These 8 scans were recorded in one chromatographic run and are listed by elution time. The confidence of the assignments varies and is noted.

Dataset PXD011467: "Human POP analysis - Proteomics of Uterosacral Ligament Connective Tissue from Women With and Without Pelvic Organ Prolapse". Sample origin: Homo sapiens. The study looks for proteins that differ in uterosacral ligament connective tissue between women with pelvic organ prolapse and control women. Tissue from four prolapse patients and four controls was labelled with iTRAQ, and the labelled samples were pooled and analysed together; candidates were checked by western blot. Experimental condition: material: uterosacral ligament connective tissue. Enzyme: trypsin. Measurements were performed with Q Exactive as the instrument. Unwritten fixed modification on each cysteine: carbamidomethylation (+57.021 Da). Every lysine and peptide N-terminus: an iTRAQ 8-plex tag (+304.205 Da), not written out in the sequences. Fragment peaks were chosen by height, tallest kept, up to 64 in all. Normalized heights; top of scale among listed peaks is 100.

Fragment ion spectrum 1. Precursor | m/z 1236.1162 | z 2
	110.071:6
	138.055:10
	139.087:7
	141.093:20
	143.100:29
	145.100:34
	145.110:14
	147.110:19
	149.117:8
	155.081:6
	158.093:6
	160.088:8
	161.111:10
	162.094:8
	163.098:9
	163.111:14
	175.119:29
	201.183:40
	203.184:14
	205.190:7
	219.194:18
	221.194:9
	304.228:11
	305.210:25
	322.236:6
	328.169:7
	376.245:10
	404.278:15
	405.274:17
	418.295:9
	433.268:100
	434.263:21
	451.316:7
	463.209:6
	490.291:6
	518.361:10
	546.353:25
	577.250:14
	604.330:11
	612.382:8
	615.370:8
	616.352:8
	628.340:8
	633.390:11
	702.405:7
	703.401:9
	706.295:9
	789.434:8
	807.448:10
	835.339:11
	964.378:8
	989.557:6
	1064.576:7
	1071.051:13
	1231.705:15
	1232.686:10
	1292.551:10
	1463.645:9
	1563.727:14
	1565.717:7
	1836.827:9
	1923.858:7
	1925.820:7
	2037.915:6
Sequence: QLSSSVTGLTNIEEENCQR with an M+2 precursor
Confidence in the match: 99%
Other candidates: none close
Share of listed intensity explained: 44%
Bond coverage: 13 of 18
Protein: Ras GTPase-activating-like protein IQGAP1 (IQGAP1, P46940)
Residues: 478-496
Measured neutral mass: 2470.218 Da (M+2 peak)
Fragment ions: b1 at 433.27 | y1 at 175.12 | whole tag at 305.21 | b2 at 546.35 | a1 at 405.27 | y13 at 1563.73 | y4 at 577.25 | y6 at 835.34 | b3 at 633.39 | b5 at 807.45 | a2 at 518.36 | y10 at 1292.55 | y5 at 706.30 | y16 at 1836.83 | b4-NH3 at 703.40 | b3-H2O at 615.37 | b5-H2O at 789.43 | b3-NH3 at 616.35 | y7 at 964.38 | b4-H2O at 702.41 | y17 at 1923.86 | b8 at 1064.58 | y1-NH3 at 158.09 | y3 at 463.21 | b7-H2O at 989.56

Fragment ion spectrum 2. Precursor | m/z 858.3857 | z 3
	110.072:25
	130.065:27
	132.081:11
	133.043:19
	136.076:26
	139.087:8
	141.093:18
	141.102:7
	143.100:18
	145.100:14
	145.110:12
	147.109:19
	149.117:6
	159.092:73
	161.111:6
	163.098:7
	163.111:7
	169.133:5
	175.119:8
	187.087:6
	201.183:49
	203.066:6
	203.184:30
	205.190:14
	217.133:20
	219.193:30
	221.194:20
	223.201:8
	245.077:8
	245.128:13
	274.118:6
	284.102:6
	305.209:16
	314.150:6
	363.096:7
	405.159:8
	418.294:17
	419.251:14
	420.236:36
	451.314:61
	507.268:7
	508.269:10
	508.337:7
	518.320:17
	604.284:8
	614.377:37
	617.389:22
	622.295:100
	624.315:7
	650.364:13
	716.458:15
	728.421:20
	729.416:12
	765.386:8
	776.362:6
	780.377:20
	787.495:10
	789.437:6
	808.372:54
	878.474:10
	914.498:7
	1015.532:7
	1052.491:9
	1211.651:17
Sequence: DSDWPFCSDEDWNYK with an M+1 precursor
Confidence in the match: 99%
Other candidates: none close
Share of listed intensity explained: 46%
Bond coverage: 9 of 14
Protein: Fibrinogen alpha chain (FGA, P02671)
Residues: 49-63
Measured neutral mass: 2572.135 Da (M+1 peak)
Fragment ions: b3 at 622.30 | imm W at 159.09 | y1 at 451.31 | b4 at 808.37 | y2 at 614.38 | b1 at 420.24 | imm Y at 136.08 | y3 at 728.42 | a4 at 780.38 | imm C(cam) at 133.04 | whole tag at 305.21 | b2 M+1 at 508.27 | b6 at 1052.49 | b3-H2O at 604.28 | internal-PFC at 405.16 | internal-CSD at 363.10 | y4 at 914.50 | b2 at 507.27

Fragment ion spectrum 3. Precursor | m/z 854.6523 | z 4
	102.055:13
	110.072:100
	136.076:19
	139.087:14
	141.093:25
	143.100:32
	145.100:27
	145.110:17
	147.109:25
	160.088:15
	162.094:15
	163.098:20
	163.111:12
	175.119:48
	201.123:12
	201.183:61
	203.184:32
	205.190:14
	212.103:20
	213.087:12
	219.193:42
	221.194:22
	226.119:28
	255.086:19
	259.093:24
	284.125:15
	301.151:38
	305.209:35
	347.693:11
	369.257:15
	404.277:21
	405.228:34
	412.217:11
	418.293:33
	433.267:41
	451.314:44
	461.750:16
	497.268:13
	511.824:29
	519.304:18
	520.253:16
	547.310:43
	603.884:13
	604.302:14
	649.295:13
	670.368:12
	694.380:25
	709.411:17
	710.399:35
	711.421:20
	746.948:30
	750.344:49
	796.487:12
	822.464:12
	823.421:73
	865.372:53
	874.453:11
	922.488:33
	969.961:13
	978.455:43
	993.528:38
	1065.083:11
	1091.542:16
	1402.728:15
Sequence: QNFEVAFSSAETHADCPQLLDTEDMVR with an M+1 precursor
Confidence in the match: 98%
Other candidates: none close
Share of listed intensity explained: 41%
Bond coverage: 15 of 26
Measured neutral mass: 3414.580 Da (M+1 peak)
Fragment ions: imm H at 110.07 | b4 at 823.42 | y7 at 865.37 | y6 at 750.34 | y1 at 175.12 | b2 at 547.31 | y8 at 978.46 | b1 at 433.27 | b6 at 993.53 | whole tag at 305.21 | y3 at 405.23 | b5 at 922.49 | b3 at 694.38 | y4 at 520.25 | y9 at 1091.54 | y5 at 649.30 | imm E at 102.06 | b15^2 at 969.96

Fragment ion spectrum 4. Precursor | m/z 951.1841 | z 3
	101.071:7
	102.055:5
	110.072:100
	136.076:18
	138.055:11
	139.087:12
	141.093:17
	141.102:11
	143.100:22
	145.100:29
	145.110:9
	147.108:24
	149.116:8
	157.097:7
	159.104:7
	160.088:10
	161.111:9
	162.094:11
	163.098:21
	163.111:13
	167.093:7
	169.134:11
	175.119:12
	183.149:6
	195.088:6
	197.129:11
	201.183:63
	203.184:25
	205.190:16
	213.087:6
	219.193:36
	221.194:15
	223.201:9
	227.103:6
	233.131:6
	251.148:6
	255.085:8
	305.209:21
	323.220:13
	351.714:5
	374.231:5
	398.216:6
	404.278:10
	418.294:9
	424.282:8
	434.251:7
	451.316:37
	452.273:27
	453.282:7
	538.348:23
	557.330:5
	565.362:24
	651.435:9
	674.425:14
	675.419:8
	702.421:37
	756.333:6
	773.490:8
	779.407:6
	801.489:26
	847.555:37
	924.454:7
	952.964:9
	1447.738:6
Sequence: FLHVPDTFEGHFDGVPVISK with an M+2 precursor
Confidence in the match: 90%
Other candidates: none close
Share of listed intensity explained: 40%
Bond coverage: 9 of 19
Protein: Inter-alpha-trypsin inhibitor heavy chain H2 (ITIH2, P19823)
Residues: 223-242
Measured neutral mass: 2850.530 Da (M+2 peak)
Fragment ions: imm H at 110.07 | b3 at 702.42 | y5 at 847.56 | y1 at 451.32 | b1 at 452.27 | b4 at 801.49 | b2 at 565.36 | y2 at 538.35 | whole tag at 305.21 | a3 at 674.43 | y3 at 651.44 | a4 at 773.49 | y5^2 at 424.28 | b10 at 1447.74 | imm E at 102.06 | b3^2 at 351.71

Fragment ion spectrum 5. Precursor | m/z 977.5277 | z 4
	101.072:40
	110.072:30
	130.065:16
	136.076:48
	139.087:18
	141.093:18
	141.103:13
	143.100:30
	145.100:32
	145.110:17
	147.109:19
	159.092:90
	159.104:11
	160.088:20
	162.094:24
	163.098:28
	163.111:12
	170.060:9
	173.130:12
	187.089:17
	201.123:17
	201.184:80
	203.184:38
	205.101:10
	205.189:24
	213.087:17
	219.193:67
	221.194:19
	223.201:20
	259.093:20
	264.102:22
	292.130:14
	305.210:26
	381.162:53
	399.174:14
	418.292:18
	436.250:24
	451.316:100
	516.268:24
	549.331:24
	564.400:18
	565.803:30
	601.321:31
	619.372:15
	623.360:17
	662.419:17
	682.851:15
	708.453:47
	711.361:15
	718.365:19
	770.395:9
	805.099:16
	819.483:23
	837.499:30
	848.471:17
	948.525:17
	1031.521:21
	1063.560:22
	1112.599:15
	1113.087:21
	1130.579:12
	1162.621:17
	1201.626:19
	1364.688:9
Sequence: MLLADQGQ[Deamidated]SWKEEVVTVETWQEGSLK with an M+2 precursor
Confidence in the match: 35%
Other candidates: MLLADQGQSWKEEVVTVETWQEGSLK with an M+3 precursor 30%; MLLADQ[Deamidated]GQSWKEEVVTVETWQEGSLK with an M+2 precursor 20%
A deamidated peptide is hard to tell from a heavier isotope of the unmodified one.
Protein: Glutathione S-transferase P (GSTP1, P09211)
Residues: 20-45
Measured neutral mass: 3906.082 Da (M+2 peak)
Fragment ions, taking the likeliest candidate: y1 at 451.32 | imm W at 159.09 | y4 at 708.45 | imm Q at 101.07 | y5 at 837.50 | whole tag at 305.21 | b2 at 549.33 | b1 at 436.25 | y5-H2O at 819.48 | b13^2 at 1063.56 | b14^2 at 1113.09 | y2 at 564.40 | b8 at 1162.62 | b3 at 662.42 | y6-NH3 at 948.53 | b5 at 848.47 | y9-NH3^2 at 682.85 | y9-NH3 at 1364.69

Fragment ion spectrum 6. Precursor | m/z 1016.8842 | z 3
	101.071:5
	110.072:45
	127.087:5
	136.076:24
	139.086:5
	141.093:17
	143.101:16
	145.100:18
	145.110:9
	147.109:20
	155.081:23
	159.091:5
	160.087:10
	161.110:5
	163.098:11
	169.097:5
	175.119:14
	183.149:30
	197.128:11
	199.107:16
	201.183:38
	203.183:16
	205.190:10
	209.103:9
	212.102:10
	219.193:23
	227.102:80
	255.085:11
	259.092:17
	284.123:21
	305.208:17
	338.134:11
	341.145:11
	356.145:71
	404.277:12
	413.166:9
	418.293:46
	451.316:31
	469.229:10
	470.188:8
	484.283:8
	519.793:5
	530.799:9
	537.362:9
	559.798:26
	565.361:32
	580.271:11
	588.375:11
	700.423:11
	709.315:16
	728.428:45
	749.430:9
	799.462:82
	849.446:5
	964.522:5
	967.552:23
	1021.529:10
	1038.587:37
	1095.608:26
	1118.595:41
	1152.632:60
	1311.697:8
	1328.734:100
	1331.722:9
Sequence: LFYAPAAGGPEELVPIPGNTNYAILR with an M+1 precursor
Confidence in the match: 99%
Other candidates: none close
Share of listed intensity explained: 67%
Bond coverage: 14 of 25
Protein: Collagen alpha-1(XII) chain (COL12A1, Q99715)
Residues: 1876-1901
Measured neutral mass: 3047.631 Da (M+1 peak)
Fragment ions: y12 at 1328.73 | b4 at 799.46 | internal-PE at 227.10 | internal-PEE at 356.15 | b9 at 1152.63 | b1 at 418.29 | b3 at 728.43 | y10 at 1118.60 | b7 at 1038.59 | b2 at 565.36 | b8 at 1095.61 | y10^2 at 559.80 | imm Y at 136.08 | internal-GP at 155.08 | b6 at 967.55 | internal-GPE at 284.12 | internal-EE at 259.09 | internal-PE-CO at 199.11 | y1 at 175.12 | internal-PEE-H2O at 338.13 | internal-VP at 197.13 | internal-GGPE at 341.15 | a3 at 700.42 | internal-PEEL at 469.23 | y9 at 1021.53 | internal-GGP at 212.10 | y6 at 749.43 | internal-GPEE at 413.17 | a2 at 537.36 | y12-NH3 at 1311.70 | internal-GP-CO at 127.09 | y8 at 964.52 | internal-AP at 169.10

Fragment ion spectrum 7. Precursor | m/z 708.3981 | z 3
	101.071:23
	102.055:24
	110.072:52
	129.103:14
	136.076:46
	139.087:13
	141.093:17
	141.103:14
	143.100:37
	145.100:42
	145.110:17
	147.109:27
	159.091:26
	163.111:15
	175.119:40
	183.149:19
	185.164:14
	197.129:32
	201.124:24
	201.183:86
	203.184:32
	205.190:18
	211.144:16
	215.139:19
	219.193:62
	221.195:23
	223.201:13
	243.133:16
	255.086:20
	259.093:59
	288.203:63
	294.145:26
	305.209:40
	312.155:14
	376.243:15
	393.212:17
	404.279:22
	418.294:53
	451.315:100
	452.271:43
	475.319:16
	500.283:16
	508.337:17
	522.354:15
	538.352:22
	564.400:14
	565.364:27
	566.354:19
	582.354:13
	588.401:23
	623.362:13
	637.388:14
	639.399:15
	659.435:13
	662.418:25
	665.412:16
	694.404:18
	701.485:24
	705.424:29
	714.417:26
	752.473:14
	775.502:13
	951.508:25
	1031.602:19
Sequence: FLEQELETITIPDLR with an M+2 precursor
Confidence in the match: 80%
Other candidates: none close
Measured neutral mass: 2122.172 Da (M+2 peak)
Fragment ions: y2 at 288.20 | y1 at 175.12 | b2 at 565.36 | y6 at 714.42 | b5 at 951.51 | imm E at 102.06 | imm Q at 101.07 | b3 at 694.40 | y4 at 500.28

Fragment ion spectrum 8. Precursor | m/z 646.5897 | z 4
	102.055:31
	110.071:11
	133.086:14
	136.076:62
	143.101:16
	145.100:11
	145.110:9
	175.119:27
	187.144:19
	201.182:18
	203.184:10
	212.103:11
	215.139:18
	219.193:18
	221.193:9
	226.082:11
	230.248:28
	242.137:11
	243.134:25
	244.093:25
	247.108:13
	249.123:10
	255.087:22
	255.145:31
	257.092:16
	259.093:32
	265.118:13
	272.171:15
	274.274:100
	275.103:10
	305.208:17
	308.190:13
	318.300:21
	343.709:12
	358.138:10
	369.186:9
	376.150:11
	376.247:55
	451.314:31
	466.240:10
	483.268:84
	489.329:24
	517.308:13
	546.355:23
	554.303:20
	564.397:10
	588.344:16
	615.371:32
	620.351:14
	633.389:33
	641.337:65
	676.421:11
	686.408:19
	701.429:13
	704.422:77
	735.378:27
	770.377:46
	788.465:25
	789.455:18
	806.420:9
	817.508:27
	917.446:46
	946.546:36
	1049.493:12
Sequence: ALGSAIEYTIENVFESAPNPR with an M+1 precursor
Confidence in the match: 95%
Other candidates: none close
Share of listed intensity explained: 60%
Bond coverage: 14 of 20
Protein: Collagen alpha-3(VI) chain (COL6A3, P12111)
Residues: 2714-2734
Measured neutral mass: 2582.330 Da (M+1 peak)
Fragment ions: y4 at 483.27 | b5 at 704.42 | y6 at 641.34 | imm Y at 136.08 | b1 at 376.25 | y7 at 770.38 | y8 at 917.45 | b7 at 946.55 | b4 at 633.39 | b4-H2O at 615.37 | imm E at 102.06 | y2-NH3 at 255.15 | b6 at 817.51 | y1 at 175.12 | internal-EN at 244.09 | internal-IE at 243.13 | b2 at 489.33 | b3 at 546.36 | y5 at 554.30 | internal-TI-CO at 187.14 | b5-H2O at 686.41 | internal-TI at 215.14 | y2 at 272.17 | internal-YT-H2O at 247.11 | internal-YT at 265.12 | internal-EN-H2O at 226.08 | internal-PN at 212.10 | y4^2 at 242.14 | y4-NH3 at 466.24 | y3-NH3 at 369.19